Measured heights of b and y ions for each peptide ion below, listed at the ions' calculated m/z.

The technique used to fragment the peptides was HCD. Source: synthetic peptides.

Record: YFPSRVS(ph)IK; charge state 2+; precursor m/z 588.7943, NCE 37
147.113 | 1000 [y1+]
260.197 | 340 [y2+]
311.139 | 410 [b2+]
433.728 | 210 [y7++]
866.450 | 930 [y7+]

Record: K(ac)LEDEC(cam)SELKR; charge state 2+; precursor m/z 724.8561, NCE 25
175.119 | 220 [y1+]
284.197 | 470 [b2+]
303.214 | 110 [y2+]
413.239 | 220 [b3+]
416.298 | 100 [y3+]
528.266 | 230 [b4+]
545.341 | 40 [y4+]
583.261 | 220 [y9++]
632.373 | 90 [y5+]
639.803 | 200 [y10++]
657.309 | 30 [b5+]
792.403 | 200 [y6+]
921.446 | 380 [y7+]
1033.414 | 30 [b8+]
1036.473 | 390 [y8+]
1146.498 | 40 [b9+]
1165.515 | 1000 [y9+]
1278.599 | 210 [y10+]

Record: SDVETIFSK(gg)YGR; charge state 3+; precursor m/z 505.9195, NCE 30
175.119 | 50 [y1+]
203.066 | 360 [b2+]
232.140 | 160 [y2+]
302.135 | 110 [b3+]
319.174 | 50 [y4++]
362.690 | 140 [y5++]
395.204 | 390 [y3+]
431.177 | 40 [b4+]
436.225 | 300 [y6++]
492.767 | 90 [y7++]
532.225 | 80 [b5+]
543.291 | 70 [y8++]
607.812 | 70 [y9++]
637.342 | 240 [y4+]
645.309 | 30 [b6+]
657.346 | 70 [y10++]
714.859 | 30 [y11++]
724.374 | 760 [y5+]
871.442 | 1000 [y6+]
984.526 | 180 [y7+]
1085.574 | 160 [y8+]
1214.616 | 30 [y9+]

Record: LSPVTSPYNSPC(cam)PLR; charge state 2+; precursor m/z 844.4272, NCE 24
175.119 | 20 [y1+]
201.123 | 20 [b2+]
298.176 | 80 [b3+]
385.256 | 30 [y3+]
397.245 | 50 [b4+]
498.292 | 40 [b5+]
552.269 | 40 [y9++]
585.324 | 50 [b6+]
595.785 | 20 [y10++]
642.339 | 60 [y5+]
646.309 | 30 [y11++]
729.371 | 50 [y6+]
744.369 | 1000 [y13++]
787.885 | 70 [y14++]
843.414 | 30 [y7+]
1006.477 | 20 [y8+]
1103.530 | 370 [y9+]
1190.562 | 170 [y10+]
1291.610 | 200 [y11+]
1390.678 | 20 [y12+]
1487.731 | 20 [y13+]

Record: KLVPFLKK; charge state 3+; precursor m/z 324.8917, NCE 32
147.113 | 476 [y1+]
242.186 | 619 [b2+]
275.208 | 1000 [y2+]
316.710 | 524 [y5++]
341.255 | 619 [b3+]
366.244 | 95 [y6++]
388.292 | 619 [y3+]
438.307 | 143 [b4+]
535.360 | 619 [y4+]
585.376 | 95 [b5+]
632.413 | 715 [y5+]

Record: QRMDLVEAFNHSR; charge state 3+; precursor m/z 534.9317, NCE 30
175.119 | 160 [y1+]
200.109 | 40 [y3++]
257.130 | 30 [y4++]
262.151 | 160 [y2+]
266.121 | 30 [b4++]
322.663 | 90 [b5++]
330.664 | 190 [y5++]
366.183 | 270 [y6++]
372.197 | 30 [b6++]
399.210 | 160 [y3+]
430.704 | 100 [y7++]
436.718 | 130 [b7++]
472.237 | 30 [b8++]
513.253 | 460 [y4+]
531.234 | 360 [b4+]
644.318 | 1000 [b5+]
660.321 | 490 [y5+]
731.358 | 500 [y6+]
743.387 | 430 [b6+]
860.401 | 610 [y7+]
872.429 | 320 [b7+]
943.467 | 180 [b8+]
1090.535 | 30 [b9+]
1204.578 | 30 [b10+]